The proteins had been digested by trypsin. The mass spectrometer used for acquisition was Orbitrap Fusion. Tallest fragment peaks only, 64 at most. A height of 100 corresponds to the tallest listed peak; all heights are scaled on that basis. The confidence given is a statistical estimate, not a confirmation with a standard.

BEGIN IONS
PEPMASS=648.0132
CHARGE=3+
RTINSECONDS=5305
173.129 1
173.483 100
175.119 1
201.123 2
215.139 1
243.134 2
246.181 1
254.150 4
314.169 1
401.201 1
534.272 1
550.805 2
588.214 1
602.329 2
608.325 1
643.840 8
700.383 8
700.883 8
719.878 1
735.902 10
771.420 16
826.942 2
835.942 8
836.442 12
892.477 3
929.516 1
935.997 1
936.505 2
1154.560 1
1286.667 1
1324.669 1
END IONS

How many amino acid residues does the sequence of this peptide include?
Residue count: 19.

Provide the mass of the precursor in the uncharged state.
(m/z − 1.00728) × 3 = 1941.018 Da.

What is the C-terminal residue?
K, lysine.

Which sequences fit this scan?
ASLEAAIADAEQRGELAVK (0.99)

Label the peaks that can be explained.
y2 (246.181); y10^2 (550.805); y11^2 (608.325); y12 (1286.667); y12^2 (643.840); y13^2 (700.383); y14^2 (735.902); y15^2 (771.420); y16^2 (835.942); y17^2 (892.477); y18^2 (935.997); b4 (401.201); y16-H2O^2 (826.942); b3-H2O (254.150); int LEA (314.169); y13^2 iso1 (700.883); y16^2 iso1 (836.442); y18^2 iso1 (936.505)

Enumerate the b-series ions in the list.
b4.

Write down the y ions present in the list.
y2, y10, y11, y12, y13, y14, y15, y16, y17 and y18.

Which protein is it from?
Keratin, type II cytoskeletal 8 (KRT4, A0A8D0U081), residues 315 to 333 (shared; other genes: 12).

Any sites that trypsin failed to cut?
It contains 1, located after R13.